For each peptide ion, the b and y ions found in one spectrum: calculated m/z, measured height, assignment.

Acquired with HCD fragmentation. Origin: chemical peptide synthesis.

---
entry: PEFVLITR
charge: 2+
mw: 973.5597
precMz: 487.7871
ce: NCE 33
msms:
  175.119: 115  # y1
  227.103: 647  # b2
  276.167: 65  # y2
  374.171: 256  # b3
  389.251: 147  # y3
  473.239: 58  # b4
  502.335: 414  # y4
  586.324: 12  # b5
  601.403: 372  # y5
  699.408: 7  # b6
  748.472: 999  # y6
  877.514: 559  # y7

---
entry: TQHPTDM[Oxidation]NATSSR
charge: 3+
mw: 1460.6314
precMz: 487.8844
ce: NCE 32
msms:
  175.119: 62  # y1
  230.114: 104  # b2
  262.151: 107  # y2
  340.654: 123  # b6^2
  349.183: 394  # y3
  367.172: 231  # b3
  414.171: 78  # b7^2
  450.231: 999  # y4
  506.711: 61  # b9^2
  521.268: 261  # y5
  635.311: 366  # y6
  680.300: 85  # b6
  827.335: 165  # b7

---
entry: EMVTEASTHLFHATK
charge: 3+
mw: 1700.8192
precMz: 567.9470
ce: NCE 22
msms:
  147.113: 6  # y1
  261.090: 71  # b2
  319.198: 6  # y3
  360.159: 15  # b3
  427.238: 6  # y7^2
  456.257: 9  # y4
  477.761: 13  # y8^2
  521.277: 93  # y9^2
  556.796: 323  # y10^2
  603.325: 14  # y5
  621.317: 331  # y11^2
  671.841: 999  # y12^2
  716.409: 8  # y6
  721.375: 503  # y13^2
  786.896: 23  # y14^2
  1041.548: 5  # y9

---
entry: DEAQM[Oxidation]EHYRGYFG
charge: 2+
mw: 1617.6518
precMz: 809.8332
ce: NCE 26
msms:
  223.108: 224  # y2
  245.077: 447  # b2
  316.114: 221  # b3
  444.173: 175  # b4
  588.251: 165  # y9^2
  588.741: 293  # b9^2
  591.208: 105  # b5
  599.294: 387  # y5
  617.251: 238  # b10^2
  652.280: 173  # y10^2
  687.798: 765  # y11^2
  698.783: 999  # b11^2
  752.320: 288  # y12^2
  762.357: 489  # y6
  772.317: 671  # b12^2
  857.309: 140  # b7
  899.416: 443  # y7
  1020.373: 128  # b8
  1028.458: 255  # y8
  1175.494: 246  # y9
  1176.474: 145  # b9

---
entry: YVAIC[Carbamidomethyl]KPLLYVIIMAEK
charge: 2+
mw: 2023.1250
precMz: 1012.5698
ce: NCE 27
msms:
  263.139: 140  # b2
  334.176: 466  # b3
  347.193: 143  # y3
  447.260: 131  # b4
  478.233: 150  # y4
  591.317: 123  # y5
  660.873: 220  # b11^2
  717.415: 110  # b12^2
  789.443: 108  # y13^2
  845.985: 107  # y14^2
  881.504: 337  # y15^2
  1221.670: 108  # b10
  1289.754: 999  # y11
  1417.849: 243  # y12
  1577.879: 276  # y13

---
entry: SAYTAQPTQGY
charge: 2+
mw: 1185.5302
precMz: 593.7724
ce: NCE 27
msms:
  159.076: 62  # b2
  182.081: 258  # y1
  239.103: 234  # y2
  322.140: 98  # b3
  367.161: 151  # y3
  423.187: 112  # b4
  468.209: 50  # y4
  494.225: 122  # b5
  565.262: 999  # y5
  622.283: 133  # b6
  693.320: 67  # y6
  820.384: 15  # b8
  865.405: 16  # y8
  948.442: 24  # b9
  1005.464: 31  # b10

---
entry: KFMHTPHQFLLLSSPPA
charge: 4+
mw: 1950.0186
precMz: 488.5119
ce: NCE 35
msms:
  187.108: 794  # y2
  276.171: 16  # b2
  284.160: 974  # y3
  323.163: 13  # b5^2
  336.501: 29  # b8^3
  371.193: 42  # y4
  385.524: 68  # b9^3
  407.211: 35  # b3
  423.218: 51  # b10^3
  440.218: 80  # b7^2
  458.225: 8  # y5
  460.913: 16  # b11^3
  504.248: 365  # b8^2
  544.270: 56  # b4
  559.292: 10  # y15^3
  571.309: 9  # y6
  577.782: 745  # b9^2
  621.331: 71  # b16^3
  634.324: 999  # b10^2
  645.318: 45  # b5
  690.866: 627  # b11^2
  747.408: 88  # b12^2
  772.915: 18  # y14^2
  790.924: 22  # b13^2
  879.429: 48  # b7
  1007.488: 13  # b8

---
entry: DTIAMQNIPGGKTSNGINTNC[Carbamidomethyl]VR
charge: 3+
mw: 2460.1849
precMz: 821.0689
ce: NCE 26
msms:
  175.119: 23  # y1
  217.082: 57  # b2
  330.166: 80  # b3
  401.203: 151  # b4
  532.244: 45  # b5
  649.309: 29  # y5
  660.302: 28  # b6
  707.853: 27  # b14^2
  739.362: 32  # y14^2
  763.352: 92  # y6
  774.345: 66  # b7
  787.889: 999  # y15^2
  793.386: 26  # b16^2
  844.431: 99  # y16^2
  887.429: 100  # b8
  901.452: 164  # y17^2
  933.457: 35  # y8
  957.473: 85  # b19^2
  965.482: 191  # y18^2
  1031.002: 193  # y19^2
  1047.500: 28  # y9
  1066.520: 237  # y20^2
  1123.062: 49  # y21^2
  1134.532: 31  # y10
  1235.580: 37  # y11
  1574.770: 28  # y15

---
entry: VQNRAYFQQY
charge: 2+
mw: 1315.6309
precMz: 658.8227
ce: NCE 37
msms:
  182.081: 523  # y1
  228.134: 217  # b2
  285.161: 31  # b5^2
  310.140: 106  # y2
  342.177: 42  # b3
  366.693: 37  # b6^2
  440.227: 10  # b7^2
  498.278: 463  # b4
  504.257: 16  # b8^2
  569.315: 389  # b5
  732.379: 999  # b6
  879.447: 742  # b7
  975.468: 24  # y7
  1007.506: 561  # b8
  1089.511: 163  # y8
  1135.564: 49  # b9
  1217.570: 23  # y9

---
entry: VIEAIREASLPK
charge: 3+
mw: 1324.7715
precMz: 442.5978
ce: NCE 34
msms:
  147.113: 204  # y1
  213.160: 149  # b2
  244.166: 999  # y2
  342.202: 11  # b3
  357.250: 38  # y3
  457.277: 32  # y8^2
  485.272: 13  # b9^2
  492.795: 158  # y9^2
  515.319: 13  # y5
  557.317: 792  # y10^2
  613.859: 219  # y11^2
  800.462: 14  # y7
  969.536: 84  # b9

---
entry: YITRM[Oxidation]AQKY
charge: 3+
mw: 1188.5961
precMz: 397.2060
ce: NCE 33
msms:
  182.081: 756  # y1
  277.155: 145  # b2
  310.176: 884  # y2
  406.708: 90  # y6^2
  457.232: 999  # y7^2
  504.768: 72  # b8^2
  509.272: 65  # y4
  513.774: 418  # y8^2
  534.303: 51  # b4
  656.307: 49  # y5
  880.435: 42  # b7
  913.456: 83  # y7

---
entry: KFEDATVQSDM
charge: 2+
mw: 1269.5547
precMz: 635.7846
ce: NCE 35
msms:
  150.058: 999  # y1
  265.085: 497  # y2
  276.171: 68  # b2
  346.666: 28  # b6^2
  352.117: 103  # y3
  405.213: 162  # b3
  480.176: 73  # y4
  520.240: 190  # b4
  591.277: 205  # b5
  692.325: 456  # b6
  791.393: 438  # b7
  919.452: 133  # b8
  1006.484: 34  # b9
  1121.511: 106  # b10